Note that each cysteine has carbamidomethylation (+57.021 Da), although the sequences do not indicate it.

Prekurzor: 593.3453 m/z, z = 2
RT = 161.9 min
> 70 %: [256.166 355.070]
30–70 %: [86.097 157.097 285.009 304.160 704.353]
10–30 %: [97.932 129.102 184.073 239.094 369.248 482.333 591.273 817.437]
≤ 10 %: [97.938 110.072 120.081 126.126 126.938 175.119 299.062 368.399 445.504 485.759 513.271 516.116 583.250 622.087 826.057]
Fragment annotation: {"175.119": "y1 +R", "304.160": "y2 +E", "591.273": "y5 +TAD", "704.353": "y6 +L", "817.437": "y7 +L", "157.097": "b1 +[+43.0058]-I", "256.166": "b2 +V", "369.248": "b3 +L", "482.333": "b4 +L", "129.102": "a1", "86.097": "imm L/I"}
Putative IDs:
1. [+43.0058]-IVLLLTADER	strong, 90%
Modifications: carbamylation on the N-terminus
Molecular formula: C52H92N14O17
Mass error: -0.4 ppm
Bond coverage: 7 of 9
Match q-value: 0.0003
Residues the ladder does not order: T6-D8

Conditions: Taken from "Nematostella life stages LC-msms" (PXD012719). The biological source of the sample is Nematostella vectensis. The enzyme used for digestion was trypsin. Mass spectrometer: Q Exactive. Fragmentation method: HCD.